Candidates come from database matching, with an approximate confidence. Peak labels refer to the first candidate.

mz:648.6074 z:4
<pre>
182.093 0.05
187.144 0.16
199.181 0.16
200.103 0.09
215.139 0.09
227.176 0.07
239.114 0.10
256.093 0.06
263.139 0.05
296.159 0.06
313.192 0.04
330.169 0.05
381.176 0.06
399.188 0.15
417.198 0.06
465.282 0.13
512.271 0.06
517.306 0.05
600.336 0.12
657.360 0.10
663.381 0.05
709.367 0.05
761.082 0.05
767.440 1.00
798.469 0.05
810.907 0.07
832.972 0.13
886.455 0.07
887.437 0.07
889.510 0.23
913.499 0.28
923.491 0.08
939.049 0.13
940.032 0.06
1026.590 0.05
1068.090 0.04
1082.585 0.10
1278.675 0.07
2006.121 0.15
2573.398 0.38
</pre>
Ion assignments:
- 182.093: b2-H2O
- 200.103: b2
- 296.159: b3-NH3
- 313.192: b3
- 517.306: y13^3+
- 600.336: y5
- 810.907: b15-NH3^2+
- 832.972: y14^2+
- 889.510: y15^2+
- 923.491: b17-H2O^2+
- 939.049: y16^2+
- 1068.090: y18^2+
- 2006.121: y17
What it could be:
- QAIGSEEVIDVRPAD[+57.0215]LIKPELNK	10%
- QAIGSEEVID[+57.0215]VRPADLIKPELNK	10%
- QAIGSEEVIDVRPADLIKPE[+57.0215]LNK	5%
- QAIGSEEVIDVRPADLIK[+57.0215]PELNK	5%
The site of the modification is ambiguous.
Observed mass: 2590.400 Da

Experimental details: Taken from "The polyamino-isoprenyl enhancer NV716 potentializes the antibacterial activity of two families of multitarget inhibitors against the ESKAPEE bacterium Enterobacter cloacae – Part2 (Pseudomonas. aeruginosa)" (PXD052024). The sample was prepared from Pseudomonas aeruginosa BWHPSA046. Conditions of this sample: strain: PAO1; material: total cell lysate; extract: streptavidin enrichment of desthiobiotin-clicked proteins. Protein cleavage by trypsin. What were the spectra measured on? Q Exactive Plus. Where isotope peaks gave a fragment's charge, it was converted to its singly charged m/z.